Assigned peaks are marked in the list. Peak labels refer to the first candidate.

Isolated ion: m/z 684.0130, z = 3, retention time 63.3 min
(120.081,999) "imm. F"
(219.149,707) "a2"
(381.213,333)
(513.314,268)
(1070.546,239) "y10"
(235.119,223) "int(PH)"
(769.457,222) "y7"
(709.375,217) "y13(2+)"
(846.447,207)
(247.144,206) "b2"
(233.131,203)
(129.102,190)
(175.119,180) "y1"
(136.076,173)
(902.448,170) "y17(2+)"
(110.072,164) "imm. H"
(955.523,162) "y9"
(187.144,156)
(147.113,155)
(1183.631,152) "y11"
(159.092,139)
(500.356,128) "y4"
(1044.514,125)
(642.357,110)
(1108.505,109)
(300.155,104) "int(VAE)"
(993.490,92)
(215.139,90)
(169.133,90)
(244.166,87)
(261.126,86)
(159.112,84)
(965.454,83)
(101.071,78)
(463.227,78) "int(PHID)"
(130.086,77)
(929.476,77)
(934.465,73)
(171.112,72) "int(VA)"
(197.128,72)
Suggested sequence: FVAEGEPHIDGEPGDLIVR
Reliability: highly likely, 90%
PTMs: none
Chemical formula: C91H140N24O30
Precursor mass error: +0.2 ppm
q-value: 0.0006
Source protein: DnaJ homolog shv (shv, Q9VPQ2)
Position in protein: 223-241
Taxon: Drosophila melanogaster
Stretches of unproven order: F1-V2, A3-E6, P7-H8, G11-E12, P13-D15, L16-V18

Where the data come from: The material is from Drosophila melanogaster. Proteins were digested with trypsin. Instrument: Q Exactive (fragmentation by HCD).